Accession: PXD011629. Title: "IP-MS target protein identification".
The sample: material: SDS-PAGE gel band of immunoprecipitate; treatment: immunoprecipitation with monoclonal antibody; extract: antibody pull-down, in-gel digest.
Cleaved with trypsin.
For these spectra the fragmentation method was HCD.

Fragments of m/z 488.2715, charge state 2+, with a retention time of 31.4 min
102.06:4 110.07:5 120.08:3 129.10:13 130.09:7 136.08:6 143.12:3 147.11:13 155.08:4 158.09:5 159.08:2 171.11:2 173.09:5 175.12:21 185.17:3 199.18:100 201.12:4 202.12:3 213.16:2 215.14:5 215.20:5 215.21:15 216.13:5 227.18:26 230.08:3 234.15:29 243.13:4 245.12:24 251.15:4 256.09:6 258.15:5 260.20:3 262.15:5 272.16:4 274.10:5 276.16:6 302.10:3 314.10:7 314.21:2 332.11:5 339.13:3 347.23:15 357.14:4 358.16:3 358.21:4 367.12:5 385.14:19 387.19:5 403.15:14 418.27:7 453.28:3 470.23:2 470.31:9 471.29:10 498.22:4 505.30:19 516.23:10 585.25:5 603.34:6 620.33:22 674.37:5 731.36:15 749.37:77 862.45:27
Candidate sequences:
* LLEDSALSK (secure)
Modified residues: none
Explained intensity: 66%
Source protein: SWI/SNF-related matrix-associated actin-dependent regulator of chromatin subfamily D member 1 (SMARCD1, Q96GM5)
Residues: 215-223
Protein's organism: Homo sapiens
Stretches of unproven order: none
Assigned peaks:
147.11 → y1
234.15 → y2
347.23 → y3
418.27 → y4
505.30 → y5
620.33 → y6
749.37 → y7
862.45 → y8
227.18 → b2
129.10 → y1-H2O
130.09 → y1-NH3
216.13 → y2-H2O
201.12 → y4-NH3 2+
731.36 → y7-H2O
199.18 → a2
159.08 → int(SA)
215.14 → int(LE-CO)
243.13 → int(LE)
256.09 → int(DSA-H2O)
272.16 → int(SAL)
274.10 → int(DSA)
314.10 → int(EDS-H2O)
332.11 → int(EDS)
358.16 → int(LED)
387.19 → int(DSAL)
403.15 → int(EDSA)
102.06 → imm E